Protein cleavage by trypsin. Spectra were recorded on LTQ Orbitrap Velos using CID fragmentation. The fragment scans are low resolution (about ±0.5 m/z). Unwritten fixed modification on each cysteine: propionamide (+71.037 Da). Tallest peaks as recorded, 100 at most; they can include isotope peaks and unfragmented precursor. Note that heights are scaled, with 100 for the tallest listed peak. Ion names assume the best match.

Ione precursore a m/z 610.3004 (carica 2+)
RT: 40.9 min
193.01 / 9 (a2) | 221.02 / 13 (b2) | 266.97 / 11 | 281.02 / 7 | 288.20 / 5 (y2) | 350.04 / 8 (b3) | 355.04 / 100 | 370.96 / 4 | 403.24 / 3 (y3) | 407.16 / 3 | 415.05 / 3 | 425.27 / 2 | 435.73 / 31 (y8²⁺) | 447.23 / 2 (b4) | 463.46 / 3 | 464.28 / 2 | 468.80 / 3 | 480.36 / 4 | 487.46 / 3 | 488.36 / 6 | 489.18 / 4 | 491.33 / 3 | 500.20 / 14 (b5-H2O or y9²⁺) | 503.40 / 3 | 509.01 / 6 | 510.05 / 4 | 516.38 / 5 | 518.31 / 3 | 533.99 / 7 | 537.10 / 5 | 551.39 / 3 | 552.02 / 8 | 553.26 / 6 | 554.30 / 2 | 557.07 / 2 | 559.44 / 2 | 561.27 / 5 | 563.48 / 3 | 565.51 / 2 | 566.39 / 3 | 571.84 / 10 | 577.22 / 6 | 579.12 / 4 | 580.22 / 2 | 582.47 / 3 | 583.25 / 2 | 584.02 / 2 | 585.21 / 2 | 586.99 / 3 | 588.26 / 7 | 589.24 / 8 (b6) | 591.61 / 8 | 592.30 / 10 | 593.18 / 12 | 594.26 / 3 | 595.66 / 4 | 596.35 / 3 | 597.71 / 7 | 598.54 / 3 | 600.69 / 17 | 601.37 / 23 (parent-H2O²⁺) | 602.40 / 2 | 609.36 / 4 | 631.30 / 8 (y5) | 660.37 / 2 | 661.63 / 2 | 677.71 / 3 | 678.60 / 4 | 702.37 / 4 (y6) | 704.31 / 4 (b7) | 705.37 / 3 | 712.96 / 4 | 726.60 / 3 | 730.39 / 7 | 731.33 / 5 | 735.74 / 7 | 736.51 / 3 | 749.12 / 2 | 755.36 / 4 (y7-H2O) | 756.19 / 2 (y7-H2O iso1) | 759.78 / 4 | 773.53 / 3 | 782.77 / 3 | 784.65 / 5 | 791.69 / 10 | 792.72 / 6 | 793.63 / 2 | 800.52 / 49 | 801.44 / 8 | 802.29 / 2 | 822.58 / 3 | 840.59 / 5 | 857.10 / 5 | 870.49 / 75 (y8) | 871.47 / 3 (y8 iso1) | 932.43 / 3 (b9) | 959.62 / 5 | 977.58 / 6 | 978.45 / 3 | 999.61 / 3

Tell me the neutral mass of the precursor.
The expression (m/z − 1.00728) × 2 evaluates to 1218.586 Da.

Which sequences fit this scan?
1. GYEPAADLDIR, confident, 99%